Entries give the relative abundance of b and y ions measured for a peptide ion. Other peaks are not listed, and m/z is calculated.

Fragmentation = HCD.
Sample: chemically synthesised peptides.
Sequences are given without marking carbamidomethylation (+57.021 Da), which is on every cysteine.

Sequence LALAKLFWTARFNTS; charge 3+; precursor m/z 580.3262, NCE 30
106.050 280 y1
185.128 949 b2
207.098 140 y2
298.213 170 b3
369.250 80 b4
497.345 200 b5
610.429 110 b6
624.310 140 y5
636.385 70 b11++
685.864 320 y11++
695.347 410 y6
721.383 360 y12++
757.497 170 b7
766.940 240 b13++
777.925 879 y13++
796.395 749 y7
813.444 999 y14++
817.464 120 b14++
943.576 40 b8
982.474 490 y8
1129.542 470 y9
1242.627 290 y10

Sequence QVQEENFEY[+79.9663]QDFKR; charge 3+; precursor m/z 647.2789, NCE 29
175.119 639 y1
228.134 629 b2
356.193 200 b3
450.282 509 y3
468.702 519 y6++
533.224 460 y7++
565.309 180 y4
606.758 629 y8++
663.779 999 y9++
693.368 589 y5
728.301 190 y10++
792.822 460 y11++
856.851 160 y12++
936.398 829 y6
1065.440 529 y7
1212.509 200 y8

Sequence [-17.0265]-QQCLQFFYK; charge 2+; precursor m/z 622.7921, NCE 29
147.113 739 y1
240.098 250 b2
310.176 430 y2
400.129 999 b3
457.245 240 y3
513.213 140 b4
604.313 729 y4
732.372 509 y5
788.340 250 b6
845.456 340 y6
1005.486 290 y7

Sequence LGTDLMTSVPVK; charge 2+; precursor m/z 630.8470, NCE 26
147.113 160 y1
171.113 180 b2
246.181 40 y2
272.160 140 b3
343.234 999 y3
387.187 320 b4
437.757 20 y8++
442.302 130 y4
500.271 180 b5
529.334 220 y5
545.794 100 y10++
574.305 20 y11++
630.382 719 y6
732.360 30 b7
761.423 909 y7
819.392 20 b8
874.507 350 y8
918.460 50 b9
989.534 300 y9
1090.581 140 y10
1114.581 20 b11
1147.603 290 y11

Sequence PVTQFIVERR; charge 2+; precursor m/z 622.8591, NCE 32
175.119 999 y1
197.128 749 b2
298.176 250 b3
331.220 874 y2
426.235 250 b4
524.799 874 y8++
559.331 125 y4
573.303 375 b5
574.333 375 y9++
672.415 250 y5
686.387 250 b6
819.484 250 y6
914.498 125 b8
1048.590 375 y8
1070.599 375 b9

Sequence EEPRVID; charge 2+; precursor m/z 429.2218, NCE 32
134.045 170 y1
247.129 40 y2
259.092 70 b2
300.179 60 y5++
502.298 60 y4
512.246 40 b4
599.351 999 y5
611.315 50 b5
728.394 20 y6

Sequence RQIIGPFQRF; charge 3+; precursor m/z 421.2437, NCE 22
166.086 80 y1
199.629 10 b3++
256.171 90 b4++
284.682 60 b5++
285.167 150 b2
299.161 20 y4++
322.187 50 y2
333.208 20 b6++
347.687 839 y5++
376.198 390 y6++
398.251 999 b3
432.740 20 y7++
450.246 270 y3
511.335 380 b4
568.357 809 b5
597.314 430 y4
694.367 400 y5
751.389 939 y6
864.473 30 y7

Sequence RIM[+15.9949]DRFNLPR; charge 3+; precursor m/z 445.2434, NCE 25
136.589 20 y2++
175.119 140 y1
250.153 10 y4++
270.192 40 b2
272.172 180 y2
323.687 30 y5++
344.682 190 b5++
385.256 120 y3
401.738 999 y6++
417.228 80 b3
459.251 60 y7++
475.237 140 b7++
499.299 160 y4
531.779 320 b8++
532.255 350 b4
580.306 80 b9++
589.311 260 y9++
646.367 150 y5

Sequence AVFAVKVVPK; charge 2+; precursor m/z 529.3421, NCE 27
147.113 50 y1
171.113 230 b2
244.166 430 y2
318.181 150 b3
343.234 40 y3
370.755 60 y7++
389.218 120 b4
442.302 50 y4
444.289 999 y8++
488.287 60 b5
493.823 90 y9++
570.397 120 y5
669.466 160 y6
715.450 90 b7
740.503 260 y7
814.519 240 b8
887.571 500 y8